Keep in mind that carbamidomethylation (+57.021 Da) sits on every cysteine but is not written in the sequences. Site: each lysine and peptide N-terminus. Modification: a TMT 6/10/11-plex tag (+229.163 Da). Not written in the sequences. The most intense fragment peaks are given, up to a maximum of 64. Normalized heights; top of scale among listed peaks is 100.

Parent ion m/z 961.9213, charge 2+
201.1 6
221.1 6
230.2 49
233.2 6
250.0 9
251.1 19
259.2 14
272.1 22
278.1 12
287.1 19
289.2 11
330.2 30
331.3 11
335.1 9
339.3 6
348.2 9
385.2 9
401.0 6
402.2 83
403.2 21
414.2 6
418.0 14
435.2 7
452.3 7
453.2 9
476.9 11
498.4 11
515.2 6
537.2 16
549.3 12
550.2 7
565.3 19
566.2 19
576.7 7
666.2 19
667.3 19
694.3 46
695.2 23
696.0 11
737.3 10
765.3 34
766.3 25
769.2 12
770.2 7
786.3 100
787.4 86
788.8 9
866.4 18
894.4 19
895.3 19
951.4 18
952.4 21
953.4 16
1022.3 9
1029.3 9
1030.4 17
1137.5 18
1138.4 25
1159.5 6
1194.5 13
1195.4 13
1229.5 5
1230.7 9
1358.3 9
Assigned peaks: {"289.2": "y2", "452.3": "y3", "566.2": "y4", "786.3": "y6", "1029.3": "y9", "515.2": "y9++", "1229.5": "y11", "287.1": "b1", "402.2": "b2", "565.3": "b3", "694.3": "b4", "765.3": "b5", "894.4": "b6", "951.4": "b7", "1022.3": "b8", "1137.5": "b9", "1194.5": "b10", "272.1": "y2-NH3", "435.2": "y3-NH3", "549.3": "y4-NH3", "769.2": "y6-NH3", "259.2": "a1", "537.2": "a3", "666.2": "a4", "737.3": "a5", "866.4": "a6", "403.2": "b2 iso1", "695.2": "b4 iso1", "770.2": "y6-NH3 iso1"}
Putative peptide: GDYEAEGADGYNYNR 0.99
Modifications: only the fixed ones
Elemental formula: C79[13C]4H116N21[15N]O31
Precursor mass error: -0.0 ppm
Bonds covered: 13 of 14
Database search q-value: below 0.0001
Species: Mus musculus
Neutral mass: 1921.828 Da

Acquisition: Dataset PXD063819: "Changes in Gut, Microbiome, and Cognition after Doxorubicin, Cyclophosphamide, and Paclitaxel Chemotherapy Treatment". Sample organism: Mus musculus. Proteolytic enzyme: trypsin. The peptides were measured on Orbitrap Eclipse. Low-resolution MS/MS; allow 0.5 m/z on fragment masses.